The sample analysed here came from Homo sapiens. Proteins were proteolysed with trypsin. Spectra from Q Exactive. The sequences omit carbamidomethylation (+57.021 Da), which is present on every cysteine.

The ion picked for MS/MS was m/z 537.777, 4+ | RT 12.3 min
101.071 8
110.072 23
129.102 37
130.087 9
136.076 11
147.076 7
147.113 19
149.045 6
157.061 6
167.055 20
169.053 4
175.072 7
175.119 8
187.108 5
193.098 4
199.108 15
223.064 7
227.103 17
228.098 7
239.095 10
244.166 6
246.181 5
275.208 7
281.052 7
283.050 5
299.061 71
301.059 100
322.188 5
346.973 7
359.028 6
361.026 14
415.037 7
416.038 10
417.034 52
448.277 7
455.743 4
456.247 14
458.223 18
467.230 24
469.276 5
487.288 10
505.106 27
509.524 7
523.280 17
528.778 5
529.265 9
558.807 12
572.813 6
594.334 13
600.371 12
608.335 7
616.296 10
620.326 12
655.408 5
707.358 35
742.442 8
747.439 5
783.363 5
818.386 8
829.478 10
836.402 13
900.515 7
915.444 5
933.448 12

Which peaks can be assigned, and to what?
y1	147.113
y2	246.181
y4	448.277
y6	620.326
y7	707.358
y8	836.402
y9	933.448
y9++	467.230
b5	487.288
b6	600.371
b10++	523.280
b11++	572.813
b12++	608.335
y1-H2O	129.102
y1-NH3	130.087
y8-H2O	818.386
y9-H2O	915.444
y9-H2O++	458.223
b5-H2O	469.276

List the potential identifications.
{"KTASVLSKDDVAPESGDTTVK": "90%"}

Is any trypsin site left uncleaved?
Total missed: 2 (after K1 and K8).

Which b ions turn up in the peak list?
b5, b6, b10, b11 and b12.

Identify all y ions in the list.
y1, y2, y4, y6, y7, y8 and y9.